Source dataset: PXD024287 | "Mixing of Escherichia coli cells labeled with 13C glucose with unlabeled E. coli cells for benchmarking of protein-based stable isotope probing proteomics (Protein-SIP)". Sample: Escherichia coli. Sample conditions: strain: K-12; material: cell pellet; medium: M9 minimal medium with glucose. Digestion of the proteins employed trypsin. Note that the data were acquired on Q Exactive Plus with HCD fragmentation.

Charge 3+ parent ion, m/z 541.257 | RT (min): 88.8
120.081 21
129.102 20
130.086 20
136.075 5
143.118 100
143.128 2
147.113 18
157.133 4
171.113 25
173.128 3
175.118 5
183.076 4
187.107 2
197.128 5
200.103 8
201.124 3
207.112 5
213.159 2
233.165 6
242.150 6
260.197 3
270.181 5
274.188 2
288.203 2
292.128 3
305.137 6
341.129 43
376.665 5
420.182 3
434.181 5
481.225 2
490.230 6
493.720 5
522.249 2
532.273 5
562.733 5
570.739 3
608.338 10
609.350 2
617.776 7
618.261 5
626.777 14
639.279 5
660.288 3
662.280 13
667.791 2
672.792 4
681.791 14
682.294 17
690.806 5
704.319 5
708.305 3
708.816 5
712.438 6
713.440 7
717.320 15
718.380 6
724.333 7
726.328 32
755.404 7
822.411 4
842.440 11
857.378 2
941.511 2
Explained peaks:
ion	m/z
y1	147.11
y2	260.20
y6	608.34
y7	755.40
y8	842.44
y9	941.51
y12^2	626.78
y13^2	690.81
y14^2	726.33
y15^3	522.25
b2	171.11
b3	242.15
y1-H2O	129.10
y1-NH3	130.09
y12-H2O^2	617.78
y12-NH3^2	618.26
y13-NH3^2	682.29
y14-H2O^2	717.32
a2	143.12
internal VS	187.11
internal AQ	200.10
internal SFG	292.13
imm F	120.08
Top hit: GLAQGTDVSFGSFGLK plus a calcium ion in place of two protons (+37.947 Da), site not determined, 90%
Protein match: Large ribosomal subunit protein uL16 (rplP, P0ADY9) | Residues: 19-34 | Measured neutral mass: 1620.749 Da